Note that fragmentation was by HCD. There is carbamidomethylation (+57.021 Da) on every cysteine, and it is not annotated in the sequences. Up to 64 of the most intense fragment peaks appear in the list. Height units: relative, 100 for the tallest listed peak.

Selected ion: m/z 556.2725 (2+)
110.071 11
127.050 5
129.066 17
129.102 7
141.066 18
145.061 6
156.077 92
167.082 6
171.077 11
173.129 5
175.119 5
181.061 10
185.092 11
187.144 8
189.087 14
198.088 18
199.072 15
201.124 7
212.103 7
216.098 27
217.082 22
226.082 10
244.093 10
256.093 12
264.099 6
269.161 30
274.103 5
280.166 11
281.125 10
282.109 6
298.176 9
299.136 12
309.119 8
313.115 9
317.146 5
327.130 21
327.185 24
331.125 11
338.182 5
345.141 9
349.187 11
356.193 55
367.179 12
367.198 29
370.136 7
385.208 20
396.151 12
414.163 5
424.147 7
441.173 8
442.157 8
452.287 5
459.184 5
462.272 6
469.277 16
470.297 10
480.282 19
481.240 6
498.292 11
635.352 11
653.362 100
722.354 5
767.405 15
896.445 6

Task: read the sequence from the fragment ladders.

The precursor appears at m/z 556.2725 with charge 2+; its neutral mass is 1110.530 Da.

The y-ion series, read from the C-terminus, with a start of 19.018 (water plus a proton):
y1 156.077: +137.059 = H
y2 269.161: +113.084 = L/I
y3 356.193: +87.032 = S
y4 469.277: +113.084 = L/I
y6 653.362: +184.085 = tentatively P + S, order unknown
y7 767.405: +114.043 = N
y8 896.445: +129.040 = E
What is left from the last y ion to MH+: 215.09 = tentatively N + T, or Q + S, order unknown

From a start of one proton (1.007), the b ions read from the N-terminal end:
b 129.066: +128.059 = tentatively Q, or A + G, order unknown
b 216.098: +87.032 = S
b 345.141: +129.043 = E
b 459.184: +114.043 = N

From these steps alone: {128.059}SEN{184.085}LSLH. L stands for leucine or isoleucine, which have the same mass.

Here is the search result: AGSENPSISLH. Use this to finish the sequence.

128.059: AG, 128.059 by calculation
184.085: PS, 184.085 by calculation
The peptide's calculated mass is 1110.531 Da.

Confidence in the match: 99%
Fragment assignments: 110.071: imm H | 127.050: int GS-H2O | 129.066: b2+ | 145.061: int GS | 156.077: y1+ | 167.082: int PS-H2O | 173.129: int SI-CO | 185.092: int PS | 189.087: int SE-CO | 198.088: b3-H2O+ | 199.072: int SE-H2O | 201.124: int SI | 212.103: int NP | 216.098: b3+ | 217.082: int SE | 226.082: int EN-H2O | 244.093: int EN | 256.093: int GSE-H2O | 269.161: y2+ | 274.103: int GSE | 280.166: int PSI-H2O | 281.125: int NPS-H2O | 298.176: int PSI | 299.136: int NPS | 313.115: int SEN-H2O | 317.146: a4+ | 327.130: b4-H2O+ | 327.185: y6++ | 331.125: int SEN | 338.182: y3-H2O+ | 345.141: b4+ | 356.193: y3+ | 385.208: int PSIS | 441.173: b5-H2O+ | 442.157: b5-NH3+ | 459.184: b5+ | 469.277: y4+ | 498.292: int PSISL | 635.352: y6-H2O+ | 653.362: y6+ | 767.405: y7+ | 896.445: y8+